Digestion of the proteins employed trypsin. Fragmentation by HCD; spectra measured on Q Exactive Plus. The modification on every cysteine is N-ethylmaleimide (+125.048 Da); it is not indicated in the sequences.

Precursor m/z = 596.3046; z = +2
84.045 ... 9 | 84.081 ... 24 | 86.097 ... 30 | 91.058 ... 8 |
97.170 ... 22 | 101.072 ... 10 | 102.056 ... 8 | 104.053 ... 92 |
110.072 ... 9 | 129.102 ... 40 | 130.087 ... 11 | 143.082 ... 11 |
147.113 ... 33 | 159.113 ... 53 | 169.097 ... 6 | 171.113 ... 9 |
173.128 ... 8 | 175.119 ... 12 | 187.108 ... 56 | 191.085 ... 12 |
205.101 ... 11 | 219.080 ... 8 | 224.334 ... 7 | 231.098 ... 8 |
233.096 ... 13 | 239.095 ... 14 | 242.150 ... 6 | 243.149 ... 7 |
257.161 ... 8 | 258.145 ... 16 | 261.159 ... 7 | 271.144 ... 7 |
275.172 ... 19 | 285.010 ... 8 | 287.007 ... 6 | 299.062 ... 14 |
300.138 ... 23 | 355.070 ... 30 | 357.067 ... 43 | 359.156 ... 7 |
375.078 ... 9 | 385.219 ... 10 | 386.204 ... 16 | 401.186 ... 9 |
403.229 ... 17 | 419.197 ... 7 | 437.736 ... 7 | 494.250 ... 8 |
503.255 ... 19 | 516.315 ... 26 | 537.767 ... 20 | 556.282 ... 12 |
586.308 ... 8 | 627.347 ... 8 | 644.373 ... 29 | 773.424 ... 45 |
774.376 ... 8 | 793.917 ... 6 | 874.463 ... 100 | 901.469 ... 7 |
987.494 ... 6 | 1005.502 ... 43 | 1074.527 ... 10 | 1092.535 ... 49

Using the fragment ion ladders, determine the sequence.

The neutral mass of the precursor (m/z 596.3046, 2+) is 1190.595 Da.

From a start of water plus a proton (19.018), the y ions read from the C-terminal end:
y1 147.113: +128.095 = K
y2 275.172: +128.059 = Q
y3 403.229: +128.057 = Q
y4 516.315: +113.086 = L/I
y5 644.373: +128.058 = Q
y7 874.463: +230.090 = tentatively E + T, or M + V, order unknown
y8 1005.502: +131.039 = M
y9 1092.535: +87.033 = S
Step from the last y ion to MH+: 99.07 = V

b ions, from the N-terminus, starting at a proton (1.007):
b2 187.108: +186.101 = tentatively S + V, order unknown
b4 419.197: +232.089 = tentatively M + T, order unknown

The complement of y 874.463 lies 101.05 from b 419.197: T
The complement of y 644.373 lies 129.04 from b 419.197: E

The match is VSMTEQLQQK (calculated mass 1190.597 Da). Telling L from I takes more than these masses.

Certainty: near certain, 99%
What each peak is: 84.045 -> Imm-E-H2O, 84.081 -> Imm-K-NH3, 86.097 -> Imm-L/I, 101.072 -> Imm-Q, 102.056 -> Imm-E, 104.053 -> Imm-M, 129.102 -> y(1)-H2O+, 130.087 -> y(1)-NH3+, 147.113 -> y(1)+, 159.113 -> a(2)+, 169.097 -> b(2)-H2O+, 187.108 -> b(2)+, 191.085 -> internal-SM-CO, 205.101 -> internal-MT-CO, 219.080 -> internal-SM, 231.098 -> internal-TE, 233.096 -> internal-MT, 242.150 -> internal-QL, 257.161 -> y(2)-H2O+, 258.145 -> y(2)-NH3+, 275.172 -> y(2)+, 300.138 -> b(3)-H2O+, 359.156 -> internal-TEQ, 385.219 -> y(3)-H2O+, 386.204 -> y(3)-NH3+, 401.186 -> b(4)-H2O+, 403.229 -> y(3)+, 419.197 -> b(4)+, 437.736 -> y(7)++, 494.250 -> y(8)-H2O++, 503.255 -> y(8)++, 516.315 -> y(4)+, 537.767 -> y(9)-H2O++, 627.347 -> y(5)-NH3+, 644.373 -> y(5)+, 874.463 -> y(7)+, 987.494 -> y(8)-H2O+, 1005.502 -> y(8)+, 1074.527 -> y(9)-H2O+, 1092.535 -> y(9)+